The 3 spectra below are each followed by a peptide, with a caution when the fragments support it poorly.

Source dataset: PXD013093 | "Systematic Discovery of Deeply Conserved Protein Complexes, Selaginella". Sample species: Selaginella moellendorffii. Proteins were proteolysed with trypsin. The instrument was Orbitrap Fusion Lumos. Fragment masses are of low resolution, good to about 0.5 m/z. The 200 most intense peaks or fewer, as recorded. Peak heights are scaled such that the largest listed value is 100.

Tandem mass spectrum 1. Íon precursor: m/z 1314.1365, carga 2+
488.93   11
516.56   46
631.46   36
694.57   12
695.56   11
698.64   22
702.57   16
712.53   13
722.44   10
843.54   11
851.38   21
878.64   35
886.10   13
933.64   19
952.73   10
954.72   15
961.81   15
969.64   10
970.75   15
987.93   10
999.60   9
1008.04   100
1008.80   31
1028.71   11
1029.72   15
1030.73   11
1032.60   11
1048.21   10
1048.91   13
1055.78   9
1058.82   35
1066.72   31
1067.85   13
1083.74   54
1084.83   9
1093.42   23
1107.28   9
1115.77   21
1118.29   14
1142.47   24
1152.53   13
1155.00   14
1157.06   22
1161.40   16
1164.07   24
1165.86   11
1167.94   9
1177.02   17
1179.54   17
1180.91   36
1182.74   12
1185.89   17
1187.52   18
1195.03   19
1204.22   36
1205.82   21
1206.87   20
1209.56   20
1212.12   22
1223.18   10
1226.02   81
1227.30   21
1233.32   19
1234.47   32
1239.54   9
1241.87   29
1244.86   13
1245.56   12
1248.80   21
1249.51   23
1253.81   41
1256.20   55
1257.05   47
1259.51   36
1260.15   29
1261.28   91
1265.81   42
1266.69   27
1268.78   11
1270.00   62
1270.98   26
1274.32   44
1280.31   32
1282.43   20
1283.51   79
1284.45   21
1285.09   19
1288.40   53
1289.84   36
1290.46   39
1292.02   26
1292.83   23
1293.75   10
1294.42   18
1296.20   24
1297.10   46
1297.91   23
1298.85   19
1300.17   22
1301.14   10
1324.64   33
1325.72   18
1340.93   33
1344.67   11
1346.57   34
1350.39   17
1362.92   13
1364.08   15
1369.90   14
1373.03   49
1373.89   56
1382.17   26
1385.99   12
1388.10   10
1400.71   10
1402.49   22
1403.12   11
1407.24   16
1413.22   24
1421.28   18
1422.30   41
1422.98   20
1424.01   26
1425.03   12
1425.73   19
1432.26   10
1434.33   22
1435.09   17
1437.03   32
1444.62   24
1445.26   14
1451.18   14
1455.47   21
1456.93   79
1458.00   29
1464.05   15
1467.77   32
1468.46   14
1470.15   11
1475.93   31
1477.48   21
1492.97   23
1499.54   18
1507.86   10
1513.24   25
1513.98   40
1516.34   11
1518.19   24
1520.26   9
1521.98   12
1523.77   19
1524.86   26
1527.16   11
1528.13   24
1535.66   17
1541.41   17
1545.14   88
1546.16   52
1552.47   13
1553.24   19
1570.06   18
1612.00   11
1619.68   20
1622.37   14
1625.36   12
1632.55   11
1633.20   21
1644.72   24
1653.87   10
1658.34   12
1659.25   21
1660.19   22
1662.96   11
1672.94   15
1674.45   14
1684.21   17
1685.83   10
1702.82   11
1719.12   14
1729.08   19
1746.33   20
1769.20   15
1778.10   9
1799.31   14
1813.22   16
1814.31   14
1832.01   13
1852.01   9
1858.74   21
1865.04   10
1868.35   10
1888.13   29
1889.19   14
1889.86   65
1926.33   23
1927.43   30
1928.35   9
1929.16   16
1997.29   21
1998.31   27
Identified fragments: no ion series assigned
Top candidate: no confident match

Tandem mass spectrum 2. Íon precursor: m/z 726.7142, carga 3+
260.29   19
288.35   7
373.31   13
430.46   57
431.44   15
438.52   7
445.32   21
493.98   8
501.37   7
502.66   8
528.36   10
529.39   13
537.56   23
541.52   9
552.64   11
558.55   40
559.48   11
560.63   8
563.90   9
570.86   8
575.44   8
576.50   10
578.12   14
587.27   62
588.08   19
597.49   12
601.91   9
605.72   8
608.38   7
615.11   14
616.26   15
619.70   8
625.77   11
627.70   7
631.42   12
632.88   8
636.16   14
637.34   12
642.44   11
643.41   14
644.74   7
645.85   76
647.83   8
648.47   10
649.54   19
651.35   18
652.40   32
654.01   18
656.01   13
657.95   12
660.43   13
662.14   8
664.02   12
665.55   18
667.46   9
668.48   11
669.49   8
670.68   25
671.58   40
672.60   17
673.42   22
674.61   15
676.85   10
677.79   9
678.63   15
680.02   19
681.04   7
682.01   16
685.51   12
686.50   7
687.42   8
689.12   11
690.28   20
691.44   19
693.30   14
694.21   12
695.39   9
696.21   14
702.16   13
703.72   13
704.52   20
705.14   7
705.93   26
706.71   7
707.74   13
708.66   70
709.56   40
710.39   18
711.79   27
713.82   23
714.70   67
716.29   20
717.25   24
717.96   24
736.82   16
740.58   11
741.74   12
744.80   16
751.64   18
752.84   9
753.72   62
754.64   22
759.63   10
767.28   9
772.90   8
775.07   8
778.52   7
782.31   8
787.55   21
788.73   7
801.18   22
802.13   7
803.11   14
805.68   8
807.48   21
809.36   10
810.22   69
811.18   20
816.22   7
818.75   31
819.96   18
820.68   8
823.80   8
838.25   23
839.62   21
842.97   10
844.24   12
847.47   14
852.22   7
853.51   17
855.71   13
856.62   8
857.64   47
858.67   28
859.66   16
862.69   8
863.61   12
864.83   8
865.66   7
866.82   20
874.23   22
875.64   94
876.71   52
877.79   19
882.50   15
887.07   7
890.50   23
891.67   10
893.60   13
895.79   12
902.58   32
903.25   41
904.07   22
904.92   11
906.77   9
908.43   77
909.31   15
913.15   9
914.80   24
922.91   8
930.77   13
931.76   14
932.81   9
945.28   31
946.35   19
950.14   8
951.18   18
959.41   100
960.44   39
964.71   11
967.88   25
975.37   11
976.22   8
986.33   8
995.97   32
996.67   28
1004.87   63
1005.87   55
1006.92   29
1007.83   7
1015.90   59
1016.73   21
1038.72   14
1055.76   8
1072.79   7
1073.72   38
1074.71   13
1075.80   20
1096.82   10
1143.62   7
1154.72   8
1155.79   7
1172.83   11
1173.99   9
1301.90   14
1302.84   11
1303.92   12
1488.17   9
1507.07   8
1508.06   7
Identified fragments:
260.29 → y2 +LK
430.46 → y4 +GL
558.55 → y5 +Q
671.58 → y6 +I
818.75 → y7 +F
875.64 → y8 +G
438.52 → y8++
1004.87 → y9 +E
552.64 → y10++ +V
967.88 → y17++
857.64 → b7
1073.72 → b9 +SE
537.56 → b9++
1172.83 → b10 +V
587.27 → b10++
680.02 → b12++ +EG
753.72 → b13++ +F
810.22 → b14++ +I
874.23 → b15++ +Q
902.58 → b16++ +G
959.41 → b17++ +L
1015.90 → b18++ +L
597.49 → b5-H2O
839.62 → b7-H2O
1301.90 → b11 or y12-H2O
431.44 → y4 iso1
559.48 → y5 iso1
672.60 → y6 iso1
858.67 → b7 iso1
876.71 → y8 iso1
1074.71 → b9 iso1
1173.99 → b10 iso1
Top candidate: ELPQM[Oxidation]IESEVEGFIQGLLK isolated at M+2
ID confidence: highly likely
Molecular formula: C97H158N22O32S; Theoretical neutral mass: 2175.1133 Da; Species: Selaginella moellendorffii; Residues the ladder does not order: E1-L2, P3-E7, S8-E9

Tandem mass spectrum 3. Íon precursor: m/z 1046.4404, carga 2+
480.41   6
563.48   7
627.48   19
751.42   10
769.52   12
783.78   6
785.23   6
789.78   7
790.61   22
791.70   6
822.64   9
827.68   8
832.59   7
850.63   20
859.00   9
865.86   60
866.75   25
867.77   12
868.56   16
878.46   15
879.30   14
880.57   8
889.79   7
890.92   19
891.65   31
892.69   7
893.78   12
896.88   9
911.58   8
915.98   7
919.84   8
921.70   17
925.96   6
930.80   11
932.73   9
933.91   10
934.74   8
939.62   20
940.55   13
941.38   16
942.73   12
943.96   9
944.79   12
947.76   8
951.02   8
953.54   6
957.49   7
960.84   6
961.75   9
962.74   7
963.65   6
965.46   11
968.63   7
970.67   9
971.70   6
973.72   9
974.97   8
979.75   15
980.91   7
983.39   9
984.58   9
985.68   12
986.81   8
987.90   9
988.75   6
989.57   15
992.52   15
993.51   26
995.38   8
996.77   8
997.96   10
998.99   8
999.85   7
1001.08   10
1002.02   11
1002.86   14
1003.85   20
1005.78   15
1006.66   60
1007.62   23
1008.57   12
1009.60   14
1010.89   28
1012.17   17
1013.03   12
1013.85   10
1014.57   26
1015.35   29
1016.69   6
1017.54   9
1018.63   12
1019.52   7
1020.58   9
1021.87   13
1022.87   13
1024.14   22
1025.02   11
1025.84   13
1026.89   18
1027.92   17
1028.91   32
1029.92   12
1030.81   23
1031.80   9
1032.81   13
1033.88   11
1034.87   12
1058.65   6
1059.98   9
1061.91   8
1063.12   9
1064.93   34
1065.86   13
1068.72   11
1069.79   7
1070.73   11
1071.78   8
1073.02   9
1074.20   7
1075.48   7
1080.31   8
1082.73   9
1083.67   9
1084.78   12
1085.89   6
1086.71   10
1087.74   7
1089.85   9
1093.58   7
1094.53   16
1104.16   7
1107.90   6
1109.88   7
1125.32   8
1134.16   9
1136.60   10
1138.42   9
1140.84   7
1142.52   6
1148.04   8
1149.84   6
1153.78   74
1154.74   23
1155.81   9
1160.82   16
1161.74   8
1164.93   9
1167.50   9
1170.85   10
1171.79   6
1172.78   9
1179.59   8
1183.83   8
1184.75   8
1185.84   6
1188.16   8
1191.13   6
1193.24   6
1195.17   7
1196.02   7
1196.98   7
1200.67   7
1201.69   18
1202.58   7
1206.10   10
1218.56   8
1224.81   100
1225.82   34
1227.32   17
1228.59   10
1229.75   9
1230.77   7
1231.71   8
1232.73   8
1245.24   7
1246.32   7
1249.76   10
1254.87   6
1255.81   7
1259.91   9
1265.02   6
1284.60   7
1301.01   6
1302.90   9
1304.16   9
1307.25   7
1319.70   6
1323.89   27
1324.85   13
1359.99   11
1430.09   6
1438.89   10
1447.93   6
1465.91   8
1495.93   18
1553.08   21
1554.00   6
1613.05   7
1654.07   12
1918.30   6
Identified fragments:
480.41 → y4
627.48 → y5 +F
790.61 → y6 +Y
891.65 → y7 +T
1006.66 → y8 +D
1153.78 → y9 +F
1224.81 → y10 +A
1323.89 → y11 +V
1438.89 → y12 +D
1495.93 → y13 +G
1654.07 → y15 +TG
827.68 → y15++
769.52 → b7
868.56 → b8 +V
939.62 → b9 +A
1086.71 → b10 +F
1201.69 → b11 +D
1465.91 → b13 +TY
751.42 → b7-H2O
850.63 → b8-H2O
911.58 → a9
1058.65 → a10
791.70 → y6 iso1
892.69 → y7 iso1
940.55 → b9 iso1
1007.62 → y8 iso1
1087.74 → b10 iso1
1154.74 → y9 iso1
1202.58 → b11 iso1
1225.82 → y10 iso1
1324.85 → y11 iso1
Top candidate: YGW[Dioxidation]TGGDVAFDTYFSM[Oxidation]AR
ID confidence: highly likely
Molecular formula: C94H126N22O31S; Theoretical neutral mass: 2090.8680 Da; Precursor error: -0.8 ppm; Residues the ladder does not order: Y1-W3, T4-G5, S15-R18